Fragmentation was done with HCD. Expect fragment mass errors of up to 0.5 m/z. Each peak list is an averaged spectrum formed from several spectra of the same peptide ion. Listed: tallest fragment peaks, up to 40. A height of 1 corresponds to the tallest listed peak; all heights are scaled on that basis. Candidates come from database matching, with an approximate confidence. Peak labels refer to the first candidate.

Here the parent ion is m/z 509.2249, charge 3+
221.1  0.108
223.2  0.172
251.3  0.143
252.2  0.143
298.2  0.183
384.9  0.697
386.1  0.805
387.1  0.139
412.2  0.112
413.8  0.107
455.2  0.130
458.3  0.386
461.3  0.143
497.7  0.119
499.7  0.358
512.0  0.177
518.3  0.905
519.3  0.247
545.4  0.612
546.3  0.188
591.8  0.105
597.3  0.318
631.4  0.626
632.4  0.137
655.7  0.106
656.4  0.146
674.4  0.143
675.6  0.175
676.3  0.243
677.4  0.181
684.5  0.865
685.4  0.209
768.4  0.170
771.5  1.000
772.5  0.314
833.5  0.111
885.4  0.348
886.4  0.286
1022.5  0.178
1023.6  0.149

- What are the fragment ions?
  - 458.3: y3 +PWR
- 545.4: y4 +S
- 674.4: y5 +E
- 771.5: y6 +P
- 885.4: y7 +N
- 1022.5: y8 +H
- 512.0: y8++
- 591.8: y9++ +C(cam)
- 655.7: y11++ +GA
- 684.5: y12++ +G
- 676.3: b13++
- 546.3: y4 isotope
- 772.5: y6 isotope

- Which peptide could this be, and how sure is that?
  GTGGAC(cam)HNPESPWR (99%)

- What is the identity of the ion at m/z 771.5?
  The peak at m/z 771.5 is y6: the last 6 residues (PESPWR), charge 1+.

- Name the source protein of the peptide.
  Maltodextrin glucosidase (malZ, P21517), residues 265 to 278.

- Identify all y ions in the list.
  y3, y4, y5, y6, y7, y8, y9, y11 and y12.